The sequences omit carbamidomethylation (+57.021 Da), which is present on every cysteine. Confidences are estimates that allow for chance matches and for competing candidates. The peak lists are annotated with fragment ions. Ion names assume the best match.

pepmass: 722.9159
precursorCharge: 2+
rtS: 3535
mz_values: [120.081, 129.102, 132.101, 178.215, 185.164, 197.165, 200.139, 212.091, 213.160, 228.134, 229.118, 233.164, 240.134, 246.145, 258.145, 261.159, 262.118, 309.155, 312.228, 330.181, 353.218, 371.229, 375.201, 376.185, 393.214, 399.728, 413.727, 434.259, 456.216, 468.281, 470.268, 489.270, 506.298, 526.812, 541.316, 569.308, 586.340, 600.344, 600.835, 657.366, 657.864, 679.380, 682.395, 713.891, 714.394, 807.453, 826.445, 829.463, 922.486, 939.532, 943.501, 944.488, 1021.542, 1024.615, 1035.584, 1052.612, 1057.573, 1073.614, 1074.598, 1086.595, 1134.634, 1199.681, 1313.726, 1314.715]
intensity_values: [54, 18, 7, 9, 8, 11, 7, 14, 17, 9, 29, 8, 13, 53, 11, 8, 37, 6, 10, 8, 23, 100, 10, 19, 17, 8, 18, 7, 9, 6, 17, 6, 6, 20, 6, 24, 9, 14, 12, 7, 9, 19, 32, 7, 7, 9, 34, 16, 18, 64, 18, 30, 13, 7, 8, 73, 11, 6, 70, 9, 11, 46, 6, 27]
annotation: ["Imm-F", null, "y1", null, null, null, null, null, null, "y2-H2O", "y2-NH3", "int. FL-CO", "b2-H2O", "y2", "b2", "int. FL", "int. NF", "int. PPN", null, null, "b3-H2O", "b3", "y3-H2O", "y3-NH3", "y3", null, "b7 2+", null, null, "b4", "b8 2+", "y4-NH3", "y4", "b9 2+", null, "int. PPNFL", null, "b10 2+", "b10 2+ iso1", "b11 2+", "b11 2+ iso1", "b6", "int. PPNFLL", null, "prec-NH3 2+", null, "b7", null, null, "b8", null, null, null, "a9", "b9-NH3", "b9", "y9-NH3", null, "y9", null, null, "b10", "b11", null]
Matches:
  KEIPPNFLLFNL 0.99
Mods: none
Precursor error: +3.2 ppm
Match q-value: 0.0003
Cleavage: one end was not made by the enzyme

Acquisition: Sample conditions: run type: standard; material: synthetic tryptic peptide pool. Fragmentation by HCD; spectra measured on Orbitrap Fusion ETD. Origin: chemical peptide synthesis.